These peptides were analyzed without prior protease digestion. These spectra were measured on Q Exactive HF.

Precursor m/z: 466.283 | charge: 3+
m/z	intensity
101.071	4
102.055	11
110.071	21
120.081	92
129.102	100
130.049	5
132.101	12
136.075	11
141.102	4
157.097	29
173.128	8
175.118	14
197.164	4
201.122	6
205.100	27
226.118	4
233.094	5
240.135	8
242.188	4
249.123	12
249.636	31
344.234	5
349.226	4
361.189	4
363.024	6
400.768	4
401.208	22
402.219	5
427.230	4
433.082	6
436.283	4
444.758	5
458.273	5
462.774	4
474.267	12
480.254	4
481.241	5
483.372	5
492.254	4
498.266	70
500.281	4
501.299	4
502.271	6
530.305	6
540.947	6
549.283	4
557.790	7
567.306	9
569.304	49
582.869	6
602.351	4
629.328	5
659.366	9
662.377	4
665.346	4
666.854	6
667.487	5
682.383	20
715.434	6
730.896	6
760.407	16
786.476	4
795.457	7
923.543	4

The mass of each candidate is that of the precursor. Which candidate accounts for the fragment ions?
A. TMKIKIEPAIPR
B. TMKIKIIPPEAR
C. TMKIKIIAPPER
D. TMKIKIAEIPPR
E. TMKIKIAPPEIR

Candidate C, TMKIKIIAPPER. Matched b and y ions per candidate: 7 for A, 8 for B, 11 for C, 9 for D and 8 for E.

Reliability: 99%
Fragment matches: 102.06 is Imm-E, 175.12 is y1, 205.10 is a2, 233.09 is b2, 249.64 is y4(2+), 349.23 is b6-18(2+), 361.19 is b3, 401.21 is y3, 474.27 is b4, 480.25 is y4-18, 481.24 is y4-17, 498.27 is y4, 569.30 is y5, 582.87 is y10(2+), 665.35 is y6-17, 682.38 is y6, 715.43 is b6, 795.46 is y7, 923.54 is y8